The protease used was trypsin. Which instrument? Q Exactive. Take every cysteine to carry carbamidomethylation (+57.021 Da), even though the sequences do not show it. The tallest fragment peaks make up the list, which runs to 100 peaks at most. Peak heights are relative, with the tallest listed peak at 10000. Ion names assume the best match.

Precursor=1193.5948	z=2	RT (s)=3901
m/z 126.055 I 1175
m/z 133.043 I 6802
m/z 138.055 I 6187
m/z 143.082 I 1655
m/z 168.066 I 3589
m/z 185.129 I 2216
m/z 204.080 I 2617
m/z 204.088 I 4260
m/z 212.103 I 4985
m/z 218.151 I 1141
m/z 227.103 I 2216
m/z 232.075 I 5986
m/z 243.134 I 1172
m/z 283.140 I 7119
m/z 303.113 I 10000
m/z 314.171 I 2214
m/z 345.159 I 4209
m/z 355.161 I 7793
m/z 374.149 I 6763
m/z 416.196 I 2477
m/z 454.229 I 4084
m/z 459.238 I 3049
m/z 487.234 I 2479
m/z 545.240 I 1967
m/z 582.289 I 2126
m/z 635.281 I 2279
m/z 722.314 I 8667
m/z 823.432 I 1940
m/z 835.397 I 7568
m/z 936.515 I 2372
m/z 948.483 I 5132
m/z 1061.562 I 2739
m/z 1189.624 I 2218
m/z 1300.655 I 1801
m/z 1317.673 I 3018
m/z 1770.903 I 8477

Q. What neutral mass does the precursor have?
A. 2385.175 Da; that is (m/z − 1.00728) times 2.

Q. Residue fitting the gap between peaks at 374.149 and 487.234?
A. The spacing of 113.085 matches leucine or isoleucine (L/I), whose residue mass is 113.084.

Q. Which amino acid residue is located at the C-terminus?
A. Lysine, symbol K.

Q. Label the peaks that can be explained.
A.
218.151: y2 +AK
635.281: y5 +CQE
722.314: y6 +S
835.397: y7 +L
948.483: y8 +L
1061.562: y9 +L
1189.624: y10 +Q
1317.673: y11 +Q
1770.903: y15
143.082: b2 +AA
303.113: b3 +C
374.149: b4 +A
487.234: b5 +L
1300.655: y11-NH3
459.238: a5
185.129: AL internal
204.080: AC-CO internal
227.103: EP internal
232.075: AC internal
243.134: LE internal
314.171: ALE internal
345.159: CAL internal
355.161: PEQ internal
416.196: ACAL internal
454.229: PEQV internal
582.289: PEQVQ internal
133.043: imm(C(cam))

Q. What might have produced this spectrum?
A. AACALEPEQVQQLLLSCQEAK
Confidence in the match: very high